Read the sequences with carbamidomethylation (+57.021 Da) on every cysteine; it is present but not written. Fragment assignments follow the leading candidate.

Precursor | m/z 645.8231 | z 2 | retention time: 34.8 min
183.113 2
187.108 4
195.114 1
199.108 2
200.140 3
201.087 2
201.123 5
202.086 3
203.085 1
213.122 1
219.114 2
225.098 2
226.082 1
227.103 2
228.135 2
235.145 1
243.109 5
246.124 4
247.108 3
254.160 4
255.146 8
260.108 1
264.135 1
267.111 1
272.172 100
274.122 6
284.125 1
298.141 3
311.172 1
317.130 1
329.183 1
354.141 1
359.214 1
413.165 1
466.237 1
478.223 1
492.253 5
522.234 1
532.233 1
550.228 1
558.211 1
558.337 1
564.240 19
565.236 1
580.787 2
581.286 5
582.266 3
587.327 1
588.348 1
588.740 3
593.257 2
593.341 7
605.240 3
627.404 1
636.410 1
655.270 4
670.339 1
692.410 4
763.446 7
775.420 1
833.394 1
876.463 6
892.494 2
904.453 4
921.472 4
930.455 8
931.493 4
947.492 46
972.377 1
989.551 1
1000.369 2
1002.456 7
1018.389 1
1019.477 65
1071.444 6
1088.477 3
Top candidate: unidentified
Neutral mass: 1289.632 Da

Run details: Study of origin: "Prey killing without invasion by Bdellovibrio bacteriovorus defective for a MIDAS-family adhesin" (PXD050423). The sample: organism: Escherichia coli prey with Bdellovibrio bacteriovorus predator; strain: B. bacteriovorus HD100 Δbd0875 on E. coli S17-1; material: empty bdelloplasts enriched by Percoll gradient; genotype: predator deletion of bd0875 (MIDAS adhesin). The protein sample was treated with trypsin for digestion. Spectra were recorded on Q Exactive using HCD fragmentation.